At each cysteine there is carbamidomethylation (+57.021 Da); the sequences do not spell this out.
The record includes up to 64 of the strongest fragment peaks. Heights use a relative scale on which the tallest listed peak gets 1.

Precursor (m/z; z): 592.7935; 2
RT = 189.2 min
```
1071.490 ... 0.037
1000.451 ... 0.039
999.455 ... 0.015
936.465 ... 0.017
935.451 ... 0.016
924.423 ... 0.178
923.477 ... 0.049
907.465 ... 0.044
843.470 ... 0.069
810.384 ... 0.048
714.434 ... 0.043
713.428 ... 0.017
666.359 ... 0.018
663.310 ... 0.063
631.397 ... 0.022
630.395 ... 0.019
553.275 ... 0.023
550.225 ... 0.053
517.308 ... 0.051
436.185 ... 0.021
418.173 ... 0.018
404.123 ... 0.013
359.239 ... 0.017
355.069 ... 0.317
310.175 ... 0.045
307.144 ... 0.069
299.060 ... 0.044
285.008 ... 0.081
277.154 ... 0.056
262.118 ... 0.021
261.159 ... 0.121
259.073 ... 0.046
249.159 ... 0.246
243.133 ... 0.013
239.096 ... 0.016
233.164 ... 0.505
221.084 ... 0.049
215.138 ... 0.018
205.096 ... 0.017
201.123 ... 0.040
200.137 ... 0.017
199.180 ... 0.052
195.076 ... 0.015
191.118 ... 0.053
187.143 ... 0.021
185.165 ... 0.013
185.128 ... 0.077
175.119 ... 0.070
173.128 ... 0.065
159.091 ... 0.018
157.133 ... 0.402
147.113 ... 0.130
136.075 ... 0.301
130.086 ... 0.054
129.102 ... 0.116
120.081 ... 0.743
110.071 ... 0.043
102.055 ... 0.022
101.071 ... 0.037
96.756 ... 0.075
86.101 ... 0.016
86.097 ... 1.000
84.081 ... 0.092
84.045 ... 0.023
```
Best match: LFGGFINECK
Assignment confidence: 99%
PTMs: only the fixed ones | Formula: C54H81N13O15S | Calculated monoisotopic mass: 1183.5696 Da | Precursor mass error: +2.4 ppm | Intensity explained: 55% | Measured neutral mass: 1183.572 Da | Order not fixed by the main ion series: none
Explained peaks: 147.113 -> y1, 307.144 -> y2, 436.185 -> y3, 550.225 -> y4, 663.310 -> y5, 810.384 -> y6, 924.423 -> y8, 1071.490 -> y9, 261.159 -> b2, 129.102 -> y1-H2O, 130.086 -> y1-NH3, 418.173 -> y3-H2O, 233.164 -> a2, 205.096 -> internal-FG, 262.118 -> internal-FGG, 404.123 -> internal-NEC, 84.045 -> immonium E-H2O, 84.081 -> immonium K-NH3, 86.097 -> immonium L/I, 102.055 -> immonium E, 120.081 -> immonium F

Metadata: Taxon: Trichoplax sp. H2. Conditions of this sample: material: whole animals. Proteolysis: trypsin. Acquisition: HCD on Q Exactive.